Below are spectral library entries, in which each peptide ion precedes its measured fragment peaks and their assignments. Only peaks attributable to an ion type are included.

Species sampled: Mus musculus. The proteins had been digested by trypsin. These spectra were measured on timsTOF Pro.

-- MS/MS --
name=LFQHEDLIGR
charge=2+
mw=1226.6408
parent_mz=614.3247
# m/z;relative abundance;annotation
233.17;8;a2
458.31;11;y4
475.25;9;y8-H2O++
484.25;8;y8++
484.76;9;y8++ isotope
557.78;22;y9++
573.33;10;y5
684.36;6;y6-H2O
702.37;47;y6
770.34;15;b6
821.43;6;y7-H2O
839.44;100;y7
950.48;46;y8-NH3
967.49;45;y8
1036.50;4;b9-NH3
1114.56;10;y9
Match probability: 0.99